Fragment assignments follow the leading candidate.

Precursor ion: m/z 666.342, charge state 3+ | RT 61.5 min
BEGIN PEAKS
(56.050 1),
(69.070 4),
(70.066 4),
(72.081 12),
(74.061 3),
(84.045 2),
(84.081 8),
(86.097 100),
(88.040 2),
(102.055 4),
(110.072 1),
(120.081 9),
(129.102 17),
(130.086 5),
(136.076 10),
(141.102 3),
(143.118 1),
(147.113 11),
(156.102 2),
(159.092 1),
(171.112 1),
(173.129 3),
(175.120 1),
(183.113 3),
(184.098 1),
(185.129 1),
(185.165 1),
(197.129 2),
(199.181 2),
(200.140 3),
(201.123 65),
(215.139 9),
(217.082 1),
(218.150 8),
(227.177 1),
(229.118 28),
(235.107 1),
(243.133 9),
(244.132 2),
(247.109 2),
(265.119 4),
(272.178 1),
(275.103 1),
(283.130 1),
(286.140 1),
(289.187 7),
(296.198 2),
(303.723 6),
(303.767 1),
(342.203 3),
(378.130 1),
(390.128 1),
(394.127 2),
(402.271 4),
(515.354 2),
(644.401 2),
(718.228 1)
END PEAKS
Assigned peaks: 72.081 imm V, 74.061 y1^2, 84.045 imm E-H2O, 84.081 imm K-NH3, 86.097 imm L/I, 88.040 a1, 102.055 imm E, 120.081 imm F, 129.102 y1-H2O, 130.086 y1-NH3, 136.076 imm Y, 147.113 y1, 185.129 internal LA, 199.181 internal LI-CO, 200.140 y2-H2O, 201.123 a2, 215.139 internal IE-CO, 218.150 y2, 227.177 internal LI, 229.118 b2, 243.133 internal IE, 289.187 y3, 342.203 b3, 378.130 internal DDF, 394.127 internal YDD, 402.271 y4, 515.354 y5, 644.401 y6
First choice: DLIEYDDFDKVEILAAK
Posterior probability: 0.99
PTMs: none | Formula: C91H141N19O31 | Theoretical neutral mass: 1996.0041 Da | Explained intensity: 85% | Backbone bonds with an ion: 8 of 16 | Protein: Methionine--tRNA ligase (metG, A0A3F3HG39) | Measured neutral mass: 1996.004 Da

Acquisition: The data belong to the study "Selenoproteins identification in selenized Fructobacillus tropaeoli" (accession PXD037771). Material from Fructobacillus tropaeoli was analysed. Sample conditions: strain: CRL 2034; material: cell-free extract; medium: MRSf; time: 24 h growth; extract: size-exclusion chromatography selenium peak fraction, trypsin digest. The enzyme used for digestion was trypsin. Precursors were fragmented using HCD; instrument: Q Exactive HF.